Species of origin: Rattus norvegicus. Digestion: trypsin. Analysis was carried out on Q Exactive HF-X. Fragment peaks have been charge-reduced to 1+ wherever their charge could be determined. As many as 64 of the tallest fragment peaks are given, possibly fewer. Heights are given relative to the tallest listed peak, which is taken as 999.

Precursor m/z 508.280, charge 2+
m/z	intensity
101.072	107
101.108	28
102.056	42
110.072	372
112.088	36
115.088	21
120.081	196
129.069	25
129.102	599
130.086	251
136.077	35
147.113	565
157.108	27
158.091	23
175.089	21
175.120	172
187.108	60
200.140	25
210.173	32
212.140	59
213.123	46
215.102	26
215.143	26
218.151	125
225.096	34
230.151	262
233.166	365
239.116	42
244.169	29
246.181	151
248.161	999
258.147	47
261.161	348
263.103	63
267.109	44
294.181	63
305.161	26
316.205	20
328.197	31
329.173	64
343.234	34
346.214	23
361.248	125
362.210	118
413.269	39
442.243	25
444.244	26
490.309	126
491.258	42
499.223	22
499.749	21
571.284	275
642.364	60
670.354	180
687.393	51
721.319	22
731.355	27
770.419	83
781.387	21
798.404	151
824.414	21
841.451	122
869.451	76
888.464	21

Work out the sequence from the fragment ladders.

The precursor has m/z 508.280 and charge 2+, which gives a neutral mass of 1014.545 Da.

The y series goes from the C-terminus, and its starting value is water plus a proton (19.018):
y1 147.113: +128.095 = K
y2 218.151: +71.038 = A
y3 346.214: +128.063 = Q
y ion 687.393: +341.179 = a gap (residues unknown)
MH+ minus the last y ion: 328.16 = a gap (residues unknown)

From the N-terminus, the b series, with one proton (1.007) as its origin:
b ion 442.243: +441.236 = a gap (residues unknown)
b ion 571.284: +129.041 = E
b ion 670.354: +99.070 = V
b ion 798.404: +128.050 = Q
b ion 869.451: +71.047 = A
MH+ - H2O - last b ion: 128.09 = K

Across the two ladders, b 442.243 to the complement of y 687.393: 113.08 = L/I

So far the sequence reads <gap 328.16>LEVQAK, with masses in place of the unread parts. Each L may be isoleucine.

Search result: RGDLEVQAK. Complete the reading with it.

RGD weighs 328.150, for the gap of 328.16.
Peptide mass: 1014.546 Da (calculated).

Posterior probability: 99%
Assignments: {"101.07": "immonium Q", "101.11": "immonium K", "102.06": "immonium E", "112.09": "immonium R-NH3", "129.10": "y1-H2O", "130.09": "y1-NH3", "147.11": "y1", "200.14": "y2-H2O", "218.15": "y2", "328.20": "y3-H2O", "346.21": "y3", "442.24": "b4", "571.28": "b5", "642.36": "a6", "670.35": "b6", "687.39": "y6", "770.42": "a7", "781.39": "b7-NH3", "798.40": "b7", "841.45": "y8-H2O", "869.45": "b8"}